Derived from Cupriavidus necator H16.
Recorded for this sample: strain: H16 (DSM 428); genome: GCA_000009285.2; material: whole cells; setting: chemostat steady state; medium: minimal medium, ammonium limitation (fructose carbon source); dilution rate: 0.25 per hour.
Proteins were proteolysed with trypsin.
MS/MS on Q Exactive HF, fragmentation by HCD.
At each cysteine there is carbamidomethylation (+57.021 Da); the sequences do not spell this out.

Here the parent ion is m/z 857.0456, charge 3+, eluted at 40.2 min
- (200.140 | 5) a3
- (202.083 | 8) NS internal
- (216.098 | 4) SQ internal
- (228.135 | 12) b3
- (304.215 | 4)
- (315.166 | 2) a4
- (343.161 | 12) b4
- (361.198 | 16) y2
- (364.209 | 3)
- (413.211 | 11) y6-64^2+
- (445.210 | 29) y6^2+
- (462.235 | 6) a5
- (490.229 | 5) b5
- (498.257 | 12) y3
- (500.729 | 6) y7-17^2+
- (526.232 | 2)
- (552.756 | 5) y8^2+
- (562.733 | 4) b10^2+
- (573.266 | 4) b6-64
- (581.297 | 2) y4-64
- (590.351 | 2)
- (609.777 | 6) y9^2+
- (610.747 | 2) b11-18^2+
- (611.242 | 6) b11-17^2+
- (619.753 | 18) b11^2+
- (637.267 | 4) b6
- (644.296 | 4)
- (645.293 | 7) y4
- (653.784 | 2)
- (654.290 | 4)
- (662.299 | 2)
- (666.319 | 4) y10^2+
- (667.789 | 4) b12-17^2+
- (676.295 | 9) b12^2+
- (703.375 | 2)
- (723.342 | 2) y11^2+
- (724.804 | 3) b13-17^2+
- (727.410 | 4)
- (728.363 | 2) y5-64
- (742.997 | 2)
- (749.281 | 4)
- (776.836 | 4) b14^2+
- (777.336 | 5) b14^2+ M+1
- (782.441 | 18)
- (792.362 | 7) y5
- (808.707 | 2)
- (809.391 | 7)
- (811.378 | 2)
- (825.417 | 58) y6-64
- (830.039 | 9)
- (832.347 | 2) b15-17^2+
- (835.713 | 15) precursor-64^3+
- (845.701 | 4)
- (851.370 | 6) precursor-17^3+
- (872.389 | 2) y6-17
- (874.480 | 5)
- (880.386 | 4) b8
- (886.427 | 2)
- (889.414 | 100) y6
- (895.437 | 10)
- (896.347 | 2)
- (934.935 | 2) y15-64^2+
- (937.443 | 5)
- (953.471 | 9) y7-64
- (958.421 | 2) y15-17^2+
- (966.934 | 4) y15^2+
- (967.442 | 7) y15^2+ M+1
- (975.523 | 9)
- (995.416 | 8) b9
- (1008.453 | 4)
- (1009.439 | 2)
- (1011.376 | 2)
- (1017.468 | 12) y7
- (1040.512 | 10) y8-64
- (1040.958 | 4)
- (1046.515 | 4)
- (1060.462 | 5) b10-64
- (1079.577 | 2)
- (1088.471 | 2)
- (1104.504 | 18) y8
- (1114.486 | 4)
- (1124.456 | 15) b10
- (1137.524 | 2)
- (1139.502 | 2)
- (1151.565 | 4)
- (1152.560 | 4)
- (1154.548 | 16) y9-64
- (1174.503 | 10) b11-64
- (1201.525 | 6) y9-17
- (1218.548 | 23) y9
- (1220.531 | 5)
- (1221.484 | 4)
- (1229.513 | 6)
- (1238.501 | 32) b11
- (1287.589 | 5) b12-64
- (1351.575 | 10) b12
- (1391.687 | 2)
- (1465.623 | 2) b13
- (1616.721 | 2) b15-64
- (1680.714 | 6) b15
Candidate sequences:
#1 GGLDFM(ox)KDDENINSQPFM(ox)HWR: secure, 99%
Theoretical neutral mass: 2568.1162 Da | Precursor mass error: -0.5 ppm | Matched intensity: 79% | Bond coverage: 16 of 20 | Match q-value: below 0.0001 | Stretches of unproven order: G1-L3, K7-D8, W20-R21